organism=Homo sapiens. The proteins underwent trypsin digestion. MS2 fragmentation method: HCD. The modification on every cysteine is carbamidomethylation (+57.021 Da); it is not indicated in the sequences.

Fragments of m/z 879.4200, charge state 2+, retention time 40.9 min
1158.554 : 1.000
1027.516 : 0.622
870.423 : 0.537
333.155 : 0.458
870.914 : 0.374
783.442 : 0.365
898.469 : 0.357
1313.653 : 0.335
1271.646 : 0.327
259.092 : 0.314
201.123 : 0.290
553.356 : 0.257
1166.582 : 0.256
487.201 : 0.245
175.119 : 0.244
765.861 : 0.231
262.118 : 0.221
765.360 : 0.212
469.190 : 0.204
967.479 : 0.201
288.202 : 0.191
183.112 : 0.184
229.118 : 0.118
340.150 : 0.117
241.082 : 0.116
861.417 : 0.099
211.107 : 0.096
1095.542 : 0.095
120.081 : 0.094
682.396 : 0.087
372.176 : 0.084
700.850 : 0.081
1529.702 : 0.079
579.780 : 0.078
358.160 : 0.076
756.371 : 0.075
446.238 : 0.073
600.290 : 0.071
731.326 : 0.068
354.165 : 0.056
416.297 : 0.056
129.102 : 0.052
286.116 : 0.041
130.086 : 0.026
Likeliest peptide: EVEELMEDTQ[Deamidated]HKLR - 99%
PTMs: deamidation on Q10 | Mass error: -2.7 ppm | Cleavages seen: 12 of 13 | Neutral mass: 1756.825 Da
Ion assignments: y9+ = 1158.554, y8+ = 1027.516, precursor-H2O++ = 870.423, precursor-NH3++ = 870.914, y6+ = 783.442, y7+ = 898.469, y10+ = 1271.646, internal EE = 259.092, a2+ = 201.123, y4+ = 553.356, b4+ = 487.201, y1+ = 175.119, y12++ iso1 = 765.861, y12++ = 765.360, b4-H2O+ = 469.190, y2+ = 288.202, b2+ = 229.118, b3-H2O+ = 340.150, internal EE-H2O = 241.082, b2-H2O+ = 211.107, y5+ = 682.396, internal EEL = 372.176, y11++ = 700.850, y12+ = 1529.702, y9++ = 579.780, b3+ = 358.160, y12-H2O++ = 756.371, b5+ = 600.290, b6+ = 731.326, internal EEL-H2O = 354.165, y3+ = 416.297